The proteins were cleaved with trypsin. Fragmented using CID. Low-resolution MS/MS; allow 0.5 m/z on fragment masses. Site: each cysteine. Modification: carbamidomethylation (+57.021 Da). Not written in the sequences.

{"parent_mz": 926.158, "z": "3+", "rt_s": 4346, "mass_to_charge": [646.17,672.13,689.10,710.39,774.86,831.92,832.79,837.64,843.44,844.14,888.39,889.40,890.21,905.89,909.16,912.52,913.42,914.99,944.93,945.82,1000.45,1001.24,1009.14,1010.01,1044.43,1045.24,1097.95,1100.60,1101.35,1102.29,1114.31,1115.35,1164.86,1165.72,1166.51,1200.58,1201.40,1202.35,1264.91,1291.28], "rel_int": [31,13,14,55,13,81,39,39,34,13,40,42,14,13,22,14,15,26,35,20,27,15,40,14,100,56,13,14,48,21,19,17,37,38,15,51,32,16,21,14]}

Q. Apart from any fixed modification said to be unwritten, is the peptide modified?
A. None to report.

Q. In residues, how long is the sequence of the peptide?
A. Residues: 24.

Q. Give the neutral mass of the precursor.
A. With 1.00728 as the proton mass, (m/z − 1.00728) × 3 = 2775.452 Da.

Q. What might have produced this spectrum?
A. FTQAQLAQLINEKPQIIQEYESGK (99%)

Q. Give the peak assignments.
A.
- y(12)^2+, 710.39
- y(13)^2+, 774.86
- y(14)^2+, 831.92
- b(8) or y(15)^2+, 888.39
- b(16)^2+, 912.52
- y(16)^2+, 944.93
- y(17)^2+, 1009.14
- y(18)^2+, 1044.43
- b(19)^2+, 1097.95
- y(19)^2+, 1101.35
- y(21)^2+, 1200.58
- y(22)^2+, 1264.91

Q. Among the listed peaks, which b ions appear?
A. b16 and b19.

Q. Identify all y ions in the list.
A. y12, y13, y14, y16, y17, y18, y19, y21 and y22.